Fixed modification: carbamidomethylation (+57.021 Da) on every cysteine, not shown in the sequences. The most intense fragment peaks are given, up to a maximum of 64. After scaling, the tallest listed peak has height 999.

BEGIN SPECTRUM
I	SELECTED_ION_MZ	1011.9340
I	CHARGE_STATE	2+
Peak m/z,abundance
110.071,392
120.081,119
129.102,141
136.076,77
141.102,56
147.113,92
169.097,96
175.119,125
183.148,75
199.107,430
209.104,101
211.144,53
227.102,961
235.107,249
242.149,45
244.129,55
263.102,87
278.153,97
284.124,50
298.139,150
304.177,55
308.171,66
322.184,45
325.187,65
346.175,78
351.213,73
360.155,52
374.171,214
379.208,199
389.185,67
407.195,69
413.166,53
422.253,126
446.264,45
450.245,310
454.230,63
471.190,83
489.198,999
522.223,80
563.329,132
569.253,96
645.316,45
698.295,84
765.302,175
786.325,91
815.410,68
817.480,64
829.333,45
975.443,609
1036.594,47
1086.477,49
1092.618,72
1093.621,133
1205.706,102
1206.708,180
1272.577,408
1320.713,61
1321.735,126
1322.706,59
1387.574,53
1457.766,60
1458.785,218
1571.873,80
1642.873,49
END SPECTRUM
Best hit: DFPEFDPAEPINEDEMK, 99%
Modifications: none | Chemical formula: C89H127N19O33S | Error: -1.5 ppm | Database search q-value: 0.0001 | From protein: Protein PBDC1 homolog (NCU09442, Q7S1X3) | Protein positions: 65-81 | Organism: Neurospora crassa | Residues the ladder does not order: D1-F2, F5-D6, P7-E9, P10-I11, N12-E13
Labelled peaks:
147.113: y1
278.153: y2
407.195: y3
522.223: y4
765.302: y6
975.443: y8
1272.577: y11
263.102: b2
360.155: b3
489.198: b4
129.102: y1-H2O
389.185: y3-H2O
1086.477: y9-H2O
471.190: b4-H2O
235.107: a2
284.124: DPA internal
298.139: PAE internal
325.187: PIN internal
374.171: FPE internal
413.166: DPAE internal
454.230: EPIN internal
569.253: PINED internal
698.295: PINEDE internal
120.081: Imm-F

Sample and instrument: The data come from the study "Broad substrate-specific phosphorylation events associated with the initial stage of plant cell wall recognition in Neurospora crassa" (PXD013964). The biological material was derived from Neurospora crassa. Sample conditions: strain: FGSC 2489; genotype: wild type; medium: Vogel's salts, pre-grown on 2% sucrose; treatment: glucomannodextrins; dose: 2 mM; time: 2 minute. Proteins were proteolysed with trypsin. Instrument for these spectra: Q Exactive.